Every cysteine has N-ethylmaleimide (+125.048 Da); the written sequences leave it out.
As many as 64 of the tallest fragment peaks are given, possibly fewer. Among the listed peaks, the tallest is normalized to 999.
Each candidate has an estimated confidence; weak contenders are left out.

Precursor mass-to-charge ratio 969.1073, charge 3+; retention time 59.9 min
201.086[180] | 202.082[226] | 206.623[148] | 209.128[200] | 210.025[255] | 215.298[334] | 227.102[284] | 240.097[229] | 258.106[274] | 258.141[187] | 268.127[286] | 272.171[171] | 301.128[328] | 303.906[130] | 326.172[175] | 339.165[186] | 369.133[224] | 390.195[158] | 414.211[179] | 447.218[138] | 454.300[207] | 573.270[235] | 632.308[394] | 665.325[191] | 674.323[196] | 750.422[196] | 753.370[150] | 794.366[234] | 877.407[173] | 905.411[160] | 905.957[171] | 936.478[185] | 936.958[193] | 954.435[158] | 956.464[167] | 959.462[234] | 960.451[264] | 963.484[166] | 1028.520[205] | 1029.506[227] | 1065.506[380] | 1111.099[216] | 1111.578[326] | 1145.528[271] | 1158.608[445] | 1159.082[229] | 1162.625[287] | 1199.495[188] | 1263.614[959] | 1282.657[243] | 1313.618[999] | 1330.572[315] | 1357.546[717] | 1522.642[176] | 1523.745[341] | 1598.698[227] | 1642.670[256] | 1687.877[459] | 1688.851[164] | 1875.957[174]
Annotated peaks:
- y4, 390.20
- y5 +G, 447.22
- y7 +FA, 665.33
- y8 +E, 794.37
- y11 +GTL, 1065.51
- y13 +PT, 1263.61
- y13(2+), 632.31
- b2 +SN, 202.08
- b10, 1199.50
- b12 +SA, 1357.55
- b15 +PST, 1642.67
- y14-NH3(2+), 674.32
Sequence: SNSFSDEREFSAPSTPTGTLEFAGGEGK (0.90)
Chemical formula: C124H185N33O48; Mass error: -1.7 ppm; Explained intensity: 26%; Cleavages seen: 9 of 27; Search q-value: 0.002

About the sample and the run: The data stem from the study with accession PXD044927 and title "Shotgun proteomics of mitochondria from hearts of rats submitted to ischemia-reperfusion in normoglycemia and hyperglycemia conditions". organism=Rattus norvegicus. Recorded for this sample: material: cardiac mitochondria; treatment: ex vivo ischemia-reperfusion; medium: hyperglycemic Krebs-Henseleit buffer. Proteolysis: trypsin. The instrument in this experiment was Q Exactive HF.